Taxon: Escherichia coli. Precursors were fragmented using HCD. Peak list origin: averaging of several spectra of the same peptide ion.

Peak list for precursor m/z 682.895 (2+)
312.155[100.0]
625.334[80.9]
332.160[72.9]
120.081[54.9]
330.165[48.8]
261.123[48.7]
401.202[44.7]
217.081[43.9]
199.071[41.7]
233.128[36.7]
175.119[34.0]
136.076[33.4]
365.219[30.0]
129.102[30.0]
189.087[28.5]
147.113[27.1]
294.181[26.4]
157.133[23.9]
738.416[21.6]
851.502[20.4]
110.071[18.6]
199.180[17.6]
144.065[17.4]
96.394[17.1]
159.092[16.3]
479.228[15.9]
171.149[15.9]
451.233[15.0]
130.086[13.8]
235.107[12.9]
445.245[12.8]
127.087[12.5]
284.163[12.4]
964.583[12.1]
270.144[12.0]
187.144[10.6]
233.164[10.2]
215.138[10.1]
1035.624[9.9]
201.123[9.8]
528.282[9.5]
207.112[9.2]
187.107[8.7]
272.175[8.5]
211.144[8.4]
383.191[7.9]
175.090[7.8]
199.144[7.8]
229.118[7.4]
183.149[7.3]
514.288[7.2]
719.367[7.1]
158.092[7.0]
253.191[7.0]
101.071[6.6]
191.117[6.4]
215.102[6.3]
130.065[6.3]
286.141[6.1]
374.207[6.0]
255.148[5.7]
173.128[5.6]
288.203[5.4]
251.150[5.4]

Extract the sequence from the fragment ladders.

The precursor sits at m/z 682.895 with charge 2+, so the neutral mass is 1363.775 Da.

Here is the y series, read from the C-terminus and starting from water plus a proton (19.018):
y1 147.113: +128.095 = K
y2 294.181: +147.068 = F
y3 365.219: +71.038 = A
y4 528.282: +163.063 = Y
y5 625.334: +97.052 = P
y6 738.416: +113.082 = L/I
y7 851.502: +113.086 = L/I
y8 964.583: +113.081 = L/I
y9 1035.624: +71.041 = A
Last y ion to MH+: 329.16 = a gap of unknown composition

Here is the b series, read from the N-terminus and starting from a proton (1.007):
b2 217.081: +216.074 = possibly C + L/I, or D + T, or E + S (order not shown)
b3 330.165: +113.084 = L/I
b4 401.202: +71.037 = A
b5 514.288: +113.086 = L/I

That gives <gap 216.074>LALLLPYAFK; these steps do not settle the rest. L is written for L/I.

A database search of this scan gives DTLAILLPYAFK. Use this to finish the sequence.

Gap 216.074 -> DT (216.075)
Calculated mass 1363.775 Da; observed 1363.775 Da.

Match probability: 0.99
Fragment annotation: [(312.155, "b3-H2O"), (625.334, "y5"), (332.160, "int PYA"), (120.081, "imm(F)"), (330.165, "b3"), (261.123, "int PY"), (401.202, "b4"), (217.081, "b2"), (199.071, "b2-H2O"), (233.128, "int PY-CO"), (136.076, "imm(Y)"), (365.219, "y3"), (129.102, "y1-H2O"), (189.087, "a2"), (147.113, "y1"), (294.181, "y2"), (738.416, "y6"), (851.502, "y7"), (479.228, "int PYAF"), (130.086, "y1-NH3"), (235.107, "int YA"), (445.245, "int LPYA"), (964.583, "y8"), (187.144, "int TL-CO"), (215.138, "int TL"), (1035.624, "y9"), (528.282, "y4"), (207.112, "int YA-CO"), (211.144, "int LP"), (383.191, "b4-H2O"), (183.149, "int LP-CO"), (514.288, "b5"), (374.207, "int LPY")]